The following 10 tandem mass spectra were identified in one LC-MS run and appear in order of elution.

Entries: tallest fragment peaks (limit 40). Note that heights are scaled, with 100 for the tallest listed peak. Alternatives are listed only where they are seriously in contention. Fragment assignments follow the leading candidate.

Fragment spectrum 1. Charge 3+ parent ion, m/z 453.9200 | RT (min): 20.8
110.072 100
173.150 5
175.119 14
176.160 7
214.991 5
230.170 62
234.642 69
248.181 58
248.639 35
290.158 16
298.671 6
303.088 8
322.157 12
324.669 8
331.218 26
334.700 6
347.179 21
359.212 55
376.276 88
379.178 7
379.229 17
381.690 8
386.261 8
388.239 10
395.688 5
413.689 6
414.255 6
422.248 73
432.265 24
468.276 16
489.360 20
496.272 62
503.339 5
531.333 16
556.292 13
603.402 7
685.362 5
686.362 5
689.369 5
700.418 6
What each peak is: 110.072 = imm(H), 230.170 = tag ion, 248.639 = b2++, 322.157 = b3++, 331.218 = a1+, 359.212 = b1+, 376.276 = y1+, 379.178 = b4++, 468.276 = a2+, 489.360 = y2+, 496.272 = b2+, 603.402 = y3+, 700.418 = y4-NH3+
Rank 1: [TMT6plex]-EHM[Oxidation]NNIK[TMT6plex]
Certainty: very likely
Modified residues: a TMT 6/10/11-plex tag on the N-terminus, oxidation on M3 and a TMT 6/10/11-plex tag on K7
Backbone bonds with an ion: 6 of 6

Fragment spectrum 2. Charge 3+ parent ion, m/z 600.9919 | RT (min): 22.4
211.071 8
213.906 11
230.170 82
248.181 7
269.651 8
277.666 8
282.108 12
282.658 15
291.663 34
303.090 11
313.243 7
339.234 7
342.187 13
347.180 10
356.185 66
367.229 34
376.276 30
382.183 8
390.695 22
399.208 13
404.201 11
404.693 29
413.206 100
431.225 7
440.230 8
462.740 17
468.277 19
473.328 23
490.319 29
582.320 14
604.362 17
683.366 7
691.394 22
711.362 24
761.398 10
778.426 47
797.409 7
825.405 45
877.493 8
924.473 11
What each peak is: 230.170 = tag ion, 282.658 = b3-H2O++, 291.663 = b3++, 339.234 = a1+, 347.180 = b4-H2O++, 356.185 = b4++, 367.229 = b1+, 376.276 = y1+, 404.201 = b5-H2O++, 404.693 = b5-NH3++, 413.206 = b5++, 462.740 = b6++, 468.277 = b2+, 490.319 = y2+, 582.320 = b3+, 604.362 = y3+, 683.366 = a4+, 691.394 = y4+, 711.362 = b4+, 761.398 = y5-NH3+, 778.426 = y5+, 797.409 = a5+, 825.405 = b5+, 877.493 = y6+, 924.473 = b6+
Rank 1: [TMT6plex]-HTNENVVSSNNK[TMT6plex]
Certainty: near certain
Modified residues: a TMT 6/10/11-plex tag on the N-terminus and a TMT 6/10/11-plex tag on K12
Backbone bonds with an ion: 11 of 11

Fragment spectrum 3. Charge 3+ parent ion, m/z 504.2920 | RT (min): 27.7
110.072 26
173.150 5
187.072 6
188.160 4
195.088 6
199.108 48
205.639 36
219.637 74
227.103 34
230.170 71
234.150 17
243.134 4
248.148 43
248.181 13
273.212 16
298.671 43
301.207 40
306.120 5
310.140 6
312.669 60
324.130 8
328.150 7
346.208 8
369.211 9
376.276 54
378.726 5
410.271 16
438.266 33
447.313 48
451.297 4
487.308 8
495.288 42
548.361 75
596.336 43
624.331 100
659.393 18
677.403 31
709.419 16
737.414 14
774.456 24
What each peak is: 110.072 = imm(H), 187.072 = internal-GE, 195.088 = internal-HG, 199.108 = internal-PE-CO, 219.637 = b2++, 227.103 = internal-PE, 230.170 = tag ion, 243.134 = internal-EL, 248.148 = b3++, 273.212 = a1+, 301.207 = b1+, 306.120 = internal-HGE-H2O, 310.140 = internal-PET-H2O, 312.669 = b4++, 324.130 = internal-HGE, 328.150 = internal-PET, 369.211 = b5++, 376.276 = y1+, 378.726 = y5-H2O++, 410.271 = a2+, 438.266 = b2+, 447.313 = y2+, 495.288 = b3+, 548.361 = y3+, 596.336 = a4+, 624.331 = b4+, 659.393 = y4-H2O+, 677.403 = y4+, 709.419 = a5+, 737.414 = b5+, 774.456 = y5+
Rank 1: [TMT6plex]-AHGELPETAK[TMT6plex]
Certainty: near certain
Modified residues: a TMT 6/10/11-plex tag on the N-terminus and a TMT 6/10/11-plex tag on K10
Backbone bonds with an ion: 9 of 9

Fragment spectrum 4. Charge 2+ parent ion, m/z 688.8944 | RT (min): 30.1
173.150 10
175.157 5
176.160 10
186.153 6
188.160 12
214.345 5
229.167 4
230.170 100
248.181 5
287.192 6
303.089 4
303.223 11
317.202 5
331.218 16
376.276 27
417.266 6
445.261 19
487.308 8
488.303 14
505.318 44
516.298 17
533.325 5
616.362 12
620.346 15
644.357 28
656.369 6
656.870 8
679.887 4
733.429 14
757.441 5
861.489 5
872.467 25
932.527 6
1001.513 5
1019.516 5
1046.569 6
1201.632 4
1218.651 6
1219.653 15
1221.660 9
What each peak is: 230.170 = tag ion, 303.223 = a1+, 331.218 = b1+, 376.276 = y1+, 417.266 = a2+, 445.261 = b2+, 487.308 = y2-H2O+, 488.303 = a3+, 505.318 = y2+, 516.298 = b3+, 616.362 = a4+, 620.346 = y3+, 644.357 = b4+, 679.887 = parent-H2O++, 733.429 = y4+, 757.441 = b5+, 861.489 = y5+, 872.467 = b6+, 932.527 = y6+, 1001.513 = b7+, 1046.569 = y7+
Rank 1: [TMT6plex]-TNAQLDEK[TMT6plex]
Certainty: near certain
Modified residues: a TMT 6/10/11-plex tag on the N-terminus and a TMT 6/10/11-plex tag on K8
Backbone bonds with an ion: 7 of 7

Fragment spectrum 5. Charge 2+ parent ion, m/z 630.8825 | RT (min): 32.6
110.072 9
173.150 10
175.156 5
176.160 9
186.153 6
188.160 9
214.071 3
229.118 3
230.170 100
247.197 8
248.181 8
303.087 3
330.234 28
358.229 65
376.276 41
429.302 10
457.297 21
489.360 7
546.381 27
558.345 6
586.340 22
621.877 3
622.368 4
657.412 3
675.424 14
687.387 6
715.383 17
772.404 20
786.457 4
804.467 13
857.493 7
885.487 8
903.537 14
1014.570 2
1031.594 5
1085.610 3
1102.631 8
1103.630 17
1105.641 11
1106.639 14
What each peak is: 229.118 = internal-VE, 230.170 = tag ion, 330.234 = a1+, 358.229 = b1+, 376.276 = y1+, 429.302 = a2+, 457.297 = b2+, 489.360 = y2+, 546.381 = y3+, 558.345 = a3+, 586.340 = b3+, 621.877 = parent-H2O++, 622.368 = parent-NH3++, 657.412 = y4-H2O+, 675.424 = y4+, 687.387 = a4+, 715.383 = b4+, 772.404 = b5+, 786.457 = y5-H2O+, 804.467 = y5+, 857.493 = a6+, 885.487 = b6+, 903.537 = y6+
Rank 1: [TMT6plex]-QVEEGIK[TMT6plex]
Certainty: near certain
Modified residues: a TMT 6/10/11-plex tag on the N-terminus and a TMT 6/10/11-plex tag on K7
Backbone bonds with an ion: 6 of 6

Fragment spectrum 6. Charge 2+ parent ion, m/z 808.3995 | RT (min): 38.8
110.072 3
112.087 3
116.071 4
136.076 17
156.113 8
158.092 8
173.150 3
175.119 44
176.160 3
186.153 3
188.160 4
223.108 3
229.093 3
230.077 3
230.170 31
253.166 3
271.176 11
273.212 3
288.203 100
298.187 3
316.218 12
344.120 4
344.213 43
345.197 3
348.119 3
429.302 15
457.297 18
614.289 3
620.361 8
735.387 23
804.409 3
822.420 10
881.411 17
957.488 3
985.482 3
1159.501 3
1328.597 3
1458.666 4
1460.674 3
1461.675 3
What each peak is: 112.087 = imm(R-NH3), 136.076 = imm(Y), 158.092 = y1-NH3+, 175.119 = y1+, 229.093 = internal-NN, 230.077 = internal-ND, 230.170 = tag ion, 271.176 = y2-NH3+, 288.203 = y2+, 316.218 = a1+, 344.120 = internal-NND, 344.213 = b1+, 429.302 = a2+, 457.297 = b2+, 614.289 = y5-NH3+, 620.361 = b3+, 735.387 = b4+, 804.409 = b5-H2O+, 822.420 = b5+, 881.411 = y7+, 957.488 = a6+, 985.482 = b6+, 1159.501 = y9+, 1328.597 = b9+
Rank 1: [TMT6plex]-NIYDSYNNDIR
Certainty: near certain
Modified residues: a TMT 6/10/11-plex tag on the N-terminus
Backbone bonds with an ion: 8 of 10

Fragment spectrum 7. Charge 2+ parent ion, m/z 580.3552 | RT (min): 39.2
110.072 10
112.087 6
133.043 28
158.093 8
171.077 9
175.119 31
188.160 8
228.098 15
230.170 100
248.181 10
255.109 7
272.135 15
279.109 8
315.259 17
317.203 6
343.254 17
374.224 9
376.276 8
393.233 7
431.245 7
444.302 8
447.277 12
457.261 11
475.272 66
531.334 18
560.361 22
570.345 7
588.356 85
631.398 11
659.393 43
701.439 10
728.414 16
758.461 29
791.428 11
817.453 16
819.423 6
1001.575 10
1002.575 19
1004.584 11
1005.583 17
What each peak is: 112.087 = imm(R-NH3), 158.093 = y1-NH3+, 175.119 = y1+, 230.170 = tag ion, 272.135 = y2-NH3+, 315.259 = a1+, 343.254 = b1+, 444.302 = b2+, 531.334 = b3+, 701.439 = b5+, 758.461 = b6+, 817.453 = y8+
Rank 1: [TMT6plex]-ITSIGGINR
Certainty: near certain
Modified residues: a TMT 6/10/11-plex tag on the N-terminus
Backbone bonds with an ion: 6 of 8

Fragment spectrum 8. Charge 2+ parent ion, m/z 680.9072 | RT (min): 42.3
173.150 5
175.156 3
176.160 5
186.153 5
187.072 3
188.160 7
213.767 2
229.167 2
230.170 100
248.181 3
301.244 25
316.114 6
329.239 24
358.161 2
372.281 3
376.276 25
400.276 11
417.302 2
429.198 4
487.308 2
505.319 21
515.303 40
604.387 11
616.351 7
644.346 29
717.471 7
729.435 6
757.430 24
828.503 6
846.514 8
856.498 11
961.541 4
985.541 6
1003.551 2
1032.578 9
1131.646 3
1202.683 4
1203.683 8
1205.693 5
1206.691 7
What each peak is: 187.072 = internal-AD, 230.170 = tag ion, 301.244 = a1+, 316.114 = internal-ADE, 329.239 = b1+, 358.161 = internal-DEL, 372.281 = a2+, 376.276 = y1+, 400.276 = b2+, 429.198 = internal-ADEL, 487.308 = a3+, 505.319 = y2+, 515.303 = b3+, 604.387 = y3+, 616.351 = a4+, 644.346 = b4+, 717.471 = y4+, 729.435 = a5+, 757.430 = b5+, 828.503 = y5-H2O+, 846.514 = y5+, 856.498 = b6+, 961.541 = y6+, 985.541 = b7+, 1032.578 = y7+
Rank 1: [TMT6plex]-VADELVEK[TMT6plex]
Certainty: near certain
Modified residues: a TMT 6/10/11-plex tag on the N-terminus and a TMT 6/10/11-plex tag on K8
Backbone bonds with an ion: 7 of 7

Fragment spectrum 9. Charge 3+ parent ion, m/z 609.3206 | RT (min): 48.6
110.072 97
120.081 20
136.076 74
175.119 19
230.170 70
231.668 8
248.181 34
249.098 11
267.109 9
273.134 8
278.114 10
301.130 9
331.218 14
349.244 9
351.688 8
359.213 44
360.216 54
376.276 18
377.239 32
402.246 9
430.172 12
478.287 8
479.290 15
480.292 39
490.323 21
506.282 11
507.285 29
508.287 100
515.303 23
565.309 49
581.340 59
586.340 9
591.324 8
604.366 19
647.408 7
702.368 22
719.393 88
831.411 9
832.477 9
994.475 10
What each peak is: 110.072 = imm(H), 120.081 = imm(F), 136.076 = imm(Y), 175.119 = y1+, 230.170 = tag ion, 249.098 = internal-EH-H2O, 267.109 = internal-EH, 273.134 = internal-HY-CO, 278.114 = internal-YN, 301.130 = internal-HY, 349.244 = a1+, 351.688 = y5++, 377.239 = b1+, 402.246 = y3+, 430.172 = internal-YEH, 490.323 = b2+, 565.309 = y4+, 604.366 = b3+, 702.368 = y5+, 719.393 = b4+, 831.411 = y6+, 832.477 = b5+, 994.475 = y7+
Rank 1: [TMT6plex]-FINDIYEHYNIR
Certainty: near certain
Modified residues: a TMT 6/10/11-plex tag on the N-terminus
Backbone bonds with an ion: 10 of 11

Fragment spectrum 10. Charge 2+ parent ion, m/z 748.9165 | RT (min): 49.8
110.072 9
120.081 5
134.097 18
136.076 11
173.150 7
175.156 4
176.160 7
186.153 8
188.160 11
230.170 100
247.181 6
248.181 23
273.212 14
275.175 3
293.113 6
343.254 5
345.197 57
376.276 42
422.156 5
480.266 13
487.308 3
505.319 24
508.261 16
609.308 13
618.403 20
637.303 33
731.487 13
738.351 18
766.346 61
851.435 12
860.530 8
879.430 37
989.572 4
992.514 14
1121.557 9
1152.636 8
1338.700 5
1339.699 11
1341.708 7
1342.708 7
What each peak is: 136.076 = imm(Y), 230.170 = tag ion, 293.113 = internal-YE, 345.197 = b1+, 376.276 = y1+, 422.156 = internal-YEE, 480.266 = a2+, 487.308 = y2-H2O+, 505.319 = y2+, 508.261 = b2+, 609.308 = a3+, 618.403 = y3+, 637.303 = b3+, 731.487 = y4+, 738.351 = a4+, 766.346 = b4+, 851.435 = a5+, 860.530 = y5+, 879.430 = b5+, 989.572 = y6+, 992.514 = b6+, 1121.557 = b7+, 1152.636 = y7+
Rank 1: [TMT6plex]-DYEELLEK[TMT6plex]
Certainty: near certain
Modified residues: a TMT 6/10/11-plex tag on the N-terminus and a TMT 6/10/11-plex tag on K8
Backbone bonds with an ion: 7 of 7

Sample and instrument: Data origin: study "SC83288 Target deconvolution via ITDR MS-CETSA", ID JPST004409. Derived from Plasmodium falciparum. Target deconvolution of the antimalarial compound SC83288 in live Plasmodium falciparum using isothermal dose-response mass spectrometry cellular thermal shift assay (ITDR-MS-CETSA). Cells were treated with a 10-point drug concentration range plus DMSO, heated at one of four temperatures (37, 50, 55, 60 °C), and the dose series was multiplexed by TMT labelling and split into 20 high-pH fractions per temperature. The proteins were cleaved with trypsin. For these measurements the instrument was Q Exactive and fragmentation was done by HCD.